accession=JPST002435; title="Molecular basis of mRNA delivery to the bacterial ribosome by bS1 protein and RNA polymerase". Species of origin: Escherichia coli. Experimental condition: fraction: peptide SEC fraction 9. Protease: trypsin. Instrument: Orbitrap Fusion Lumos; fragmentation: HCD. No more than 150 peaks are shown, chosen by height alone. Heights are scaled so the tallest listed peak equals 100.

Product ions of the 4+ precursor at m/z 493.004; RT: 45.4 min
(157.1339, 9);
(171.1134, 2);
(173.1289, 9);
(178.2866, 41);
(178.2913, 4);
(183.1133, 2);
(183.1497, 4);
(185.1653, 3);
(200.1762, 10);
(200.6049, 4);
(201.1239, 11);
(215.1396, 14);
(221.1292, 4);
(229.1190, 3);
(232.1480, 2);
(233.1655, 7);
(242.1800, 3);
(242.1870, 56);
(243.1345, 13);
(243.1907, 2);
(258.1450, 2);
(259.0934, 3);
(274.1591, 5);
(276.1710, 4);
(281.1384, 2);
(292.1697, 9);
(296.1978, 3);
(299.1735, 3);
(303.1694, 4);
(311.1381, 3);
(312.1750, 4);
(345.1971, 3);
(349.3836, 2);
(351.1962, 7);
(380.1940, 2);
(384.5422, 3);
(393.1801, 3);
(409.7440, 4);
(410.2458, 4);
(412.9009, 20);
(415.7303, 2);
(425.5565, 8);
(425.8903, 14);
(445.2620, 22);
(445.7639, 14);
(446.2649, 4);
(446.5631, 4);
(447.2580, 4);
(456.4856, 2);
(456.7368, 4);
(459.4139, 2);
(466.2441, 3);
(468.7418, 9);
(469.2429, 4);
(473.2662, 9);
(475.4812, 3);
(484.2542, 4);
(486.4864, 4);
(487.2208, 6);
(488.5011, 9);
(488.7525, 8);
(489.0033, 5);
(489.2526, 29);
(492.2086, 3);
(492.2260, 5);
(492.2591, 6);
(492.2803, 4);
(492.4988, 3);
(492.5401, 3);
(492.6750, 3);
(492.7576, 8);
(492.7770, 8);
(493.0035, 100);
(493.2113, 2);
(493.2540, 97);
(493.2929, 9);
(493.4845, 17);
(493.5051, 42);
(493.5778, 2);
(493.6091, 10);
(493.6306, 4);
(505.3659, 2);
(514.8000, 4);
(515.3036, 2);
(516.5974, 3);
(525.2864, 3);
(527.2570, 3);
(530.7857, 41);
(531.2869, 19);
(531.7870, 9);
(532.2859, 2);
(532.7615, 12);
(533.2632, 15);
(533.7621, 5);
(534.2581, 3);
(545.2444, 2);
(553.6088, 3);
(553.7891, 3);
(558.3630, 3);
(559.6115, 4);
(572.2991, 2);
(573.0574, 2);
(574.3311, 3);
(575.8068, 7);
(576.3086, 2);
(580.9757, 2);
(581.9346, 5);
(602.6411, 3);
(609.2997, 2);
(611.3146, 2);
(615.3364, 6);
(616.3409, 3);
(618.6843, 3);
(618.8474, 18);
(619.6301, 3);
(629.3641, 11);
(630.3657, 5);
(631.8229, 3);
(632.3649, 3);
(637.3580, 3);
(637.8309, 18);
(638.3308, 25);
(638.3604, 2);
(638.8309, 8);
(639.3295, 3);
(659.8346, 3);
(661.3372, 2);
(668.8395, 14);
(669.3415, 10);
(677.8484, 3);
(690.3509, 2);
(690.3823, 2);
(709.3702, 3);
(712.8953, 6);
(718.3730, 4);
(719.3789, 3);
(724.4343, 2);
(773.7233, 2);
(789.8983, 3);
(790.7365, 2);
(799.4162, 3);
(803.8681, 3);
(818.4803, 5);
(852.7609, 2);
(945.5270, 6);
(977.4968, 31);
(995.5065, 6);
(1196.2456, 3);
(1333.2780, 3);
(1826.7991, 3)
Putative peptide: FKEEVGETIHAMIHAEK (90%)
Elemental formula: C87H137N23O27S | Calculated mass: 1967.9775 Da | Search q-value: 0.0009 | Source protein: Xylose operon regulatory protein (xylR, P0ACI5) | Measured neutral mass: 1967.987 Da
Fragment assignments: 258.1450 = y2-H2O, 276.1710 = b2, 299.1735 = y5(2+), 466.2441 = y4-H2O, 468.7418 = y8(2+), 469.2429 = y8(2+)+i, 484.2542 = y4, 488.5011 = p-H2O(4+), 488.7525 = p-NH3(4+), 489.0033 = p-NH3(4+)+i, 493.0035 = p(4+), 493.2540 = p(4+)+i, 493.5051 = p(4+)+2i, 525.2864 = y9(2+), 575.8068 = y10(2+), 576.3086 = y10(2+)+i, 631.8229 = y11-NH3(2+), 659.8346 = y12-H2O(2+), 668.8395 = y12(2+), 669.3415 = y12(2+)+i, 690.3509 = b6, 709.3702 = y13-H2O(2+), 718.3730 = y13(2+), 799.4162 = y7